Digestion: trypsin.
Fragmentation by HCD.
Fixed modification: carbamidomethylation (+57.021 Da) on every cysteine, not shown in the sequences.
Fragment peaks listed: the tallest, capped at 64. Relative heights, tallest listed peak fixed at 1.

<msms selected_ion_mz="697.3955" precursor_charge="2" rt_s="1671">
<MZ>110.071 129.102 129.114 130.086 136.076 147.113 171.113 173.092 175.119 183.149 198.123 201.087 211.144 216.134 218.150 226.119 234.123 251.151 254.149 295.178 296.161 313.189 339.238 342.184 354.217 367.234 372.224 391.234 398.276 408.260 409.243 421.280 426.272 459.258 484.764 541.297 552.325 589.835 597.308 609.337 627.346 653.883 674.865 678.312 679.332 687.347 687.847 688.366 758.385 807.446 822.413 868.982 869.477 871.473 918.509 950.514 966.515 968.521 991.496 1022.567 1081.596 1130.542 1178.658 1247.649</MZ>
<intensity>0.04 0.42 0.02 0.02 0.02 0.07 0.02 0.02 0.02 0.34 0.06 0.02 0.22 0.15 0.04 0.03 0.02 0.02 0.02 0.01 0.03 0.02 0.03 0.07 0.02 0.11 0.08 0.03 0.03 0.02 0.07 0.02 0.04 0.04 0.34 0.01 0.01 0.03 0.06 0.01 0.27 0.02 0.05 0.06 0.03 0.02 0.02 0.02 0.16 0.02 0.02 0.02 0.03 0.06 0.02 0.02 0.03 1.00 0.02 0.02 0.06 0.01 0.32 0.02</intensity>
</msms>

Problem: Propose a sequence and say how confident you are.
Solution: SKPIPIMPASPQK (prob. 99%)

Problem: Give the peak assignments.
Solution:
y1	147.11
y3	372.22
y4	459.26
y6	627.35
y7	758.39
y8	871.47
y9	968.52
y9^2+	484.76
y10	1081.60
y11	1178.66
y11^2+	589.84
y12^2+	653.88
b2	216.13
b3	313.19
b4	426.27
b10	1022.57
y1-18	129.10
y1-17	130.09
y6-18	609.34
y9-18	950.51
b2-18	198.12
b3-18	295.18
b3-17	296.16
b4-18	408.26
b4-17	409.24
b9-17	918.51
a4	398.28
internal PI-28	183.15
internal PI	211.14
internal PQ	226.12
internal KPI	339.24
internal PIM	342.18
internal PIPI	421.28
internal PIPIM	552.33
internal PIMPAS	597.31

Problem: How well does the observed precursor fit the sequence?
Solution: By calculation the m/z is 697.3972, which means an error of -2.5 ppm.

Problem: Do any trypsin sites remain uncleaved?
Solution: Missed sites: 0.